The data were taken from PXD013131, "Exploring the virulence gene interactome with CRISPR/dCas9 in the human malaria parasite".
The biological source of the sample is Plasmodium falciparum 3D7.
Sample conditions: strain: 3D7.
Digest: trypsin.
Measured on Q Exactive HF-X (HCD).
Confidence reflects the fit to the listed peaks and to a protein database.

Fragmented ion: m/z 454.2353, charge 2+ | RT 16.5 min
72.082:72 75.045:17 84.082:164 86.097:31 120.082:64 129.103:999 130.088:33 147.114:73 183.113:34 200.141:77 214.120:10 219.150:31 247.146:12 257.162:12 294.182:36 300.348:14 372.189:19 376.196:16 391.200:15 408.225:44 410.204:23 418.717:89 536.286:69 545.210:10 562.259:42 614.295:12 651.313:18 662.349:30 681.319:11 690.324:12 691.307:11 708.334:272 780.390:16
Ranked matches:
* AKGDGANFK 99%
Modified residues: none
Monoisotopic mass: 906.4559 Da
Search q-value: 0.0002
From protein: Polyadenylate-binding protein 2, putative (PF3D7_0923900, Q8I2R8)
Location: 14-22
Taxon: Plasmodium falciparum
Measured neutral mass: 906.456 Da
Fragment assignments: {"y1-H2O": 129.103, "y7": 708.334, "Imm-K-NH3": 84.082, "y8^2": 418.717, "b2": 200.141, "y1": 147.114, "y5": 536.286, "Imm-F": 120.082, "y3": 408.225, "y2": 294.182, "b2-NH3": 183.113, "y1-NH3": 130.088, "y8-NH3^2": 410.204, "b4": 372.189, "y6": 651.313, "y3-NH3": 391.200, "b3": 257.162, "y7-H2O": 690.324, "b7": 614.295, "y7-NH3": 691.307}